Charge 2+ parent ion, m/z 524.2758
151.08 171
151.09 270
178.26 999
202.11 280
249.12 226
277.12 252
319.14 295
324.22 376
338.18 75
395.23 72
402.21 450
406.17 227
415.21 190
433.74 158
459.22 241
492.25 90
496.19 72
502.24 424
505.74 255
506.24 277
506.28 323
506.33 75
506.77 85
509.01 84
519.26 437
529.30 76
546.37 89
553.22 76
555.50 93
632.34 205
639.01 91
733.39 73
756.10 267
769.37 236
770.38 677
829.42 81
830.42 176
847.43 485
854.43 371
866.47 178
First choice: VTNTIISHY [near certain, 99%]
Modifications: none
Calculated monoisotopic mass: 1046.5397 Da
Mass error: -2.5 ppm
Cleavages seen: 7 of 8
Protein: 28S rRNA (cytosine(4447)-C(5))-methyltransferase (NOP2, P46087)
Protein positions: 434-442
Protein's organism: Homo sapiens
Measured neutral mass: 1046.537 Da
Identified fragments:
y2	319.14
int. ISH	338.18
y3	406.17
y7-H2O++	415.21
b8++	433.74
y4	519.26
b5	529.30
y5	632.34
y6	733.39
y7-H2O	829.42
y7	847.43
b8	866.47

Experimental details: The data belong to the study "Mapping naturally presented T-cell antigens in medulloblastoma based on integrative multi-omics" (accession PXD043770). Organism of origin: Homo sapiens. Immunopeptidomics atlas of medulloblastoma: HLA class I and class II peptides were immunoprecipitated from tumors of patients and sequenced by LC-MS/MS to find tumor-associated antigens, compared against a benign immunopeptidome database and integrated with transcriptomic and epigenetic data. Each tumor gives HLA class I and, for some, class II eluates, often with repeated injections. Sample conditions: material: brain tumor tissue; clinical group: medulloblastoma; extract: HLA class I immunoprecipitation (W6/32). A protease was not used on the sample before the peptides were measured. Instrument: Orbitrap Fusion Lumos (fragmentation by CID).